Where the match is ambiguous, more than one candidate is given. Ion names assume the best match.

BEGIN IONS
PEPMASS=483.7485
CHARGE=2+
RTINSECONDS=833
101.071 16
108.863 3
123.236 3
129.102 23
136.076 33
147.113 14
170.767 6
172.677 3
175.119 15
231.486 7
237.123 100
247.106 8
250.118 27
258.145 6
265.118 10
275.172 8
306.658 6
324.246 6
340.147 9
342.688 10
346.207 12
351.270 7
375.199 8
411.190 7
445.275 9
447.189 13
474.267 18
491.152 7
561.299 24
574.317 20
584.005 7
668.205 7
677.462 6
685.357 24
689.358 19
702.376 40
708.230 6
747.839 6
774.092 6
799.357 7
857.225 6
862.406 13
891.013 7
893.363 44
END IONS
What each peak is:
* 237.123 = a2
* 702.376 = y6
* 136.076 = Y immonium
* 685.357 = y6-NH3
* 129.102 = y1-H2O
* 574.317 = y5
* 101.071 = Q immonium
* 147.113 = y1
* 346.207 = y3
* 342.688 = y6-H2O²⁺
* 265.118 = b2
* 445.275 = y4
* 275.172 = y2
* 247.106 = b2-H2O
* 258.145 = y2-NH3
Likeliest peptide: TYQEVAQK
Assignment confidence: confident
PTMs: none
Calculated mass: 965.4818 Da
Error: +0.7 ppm
Bonds covered: 6 of 7
Measured neutral mass: 965.482 Da
Residues whose order the peaks leave open: T1-Y2

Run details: Conditions of this sample: run type: standard. The spectra were recorded with HCD fragmentation. Material: synthetic peptides.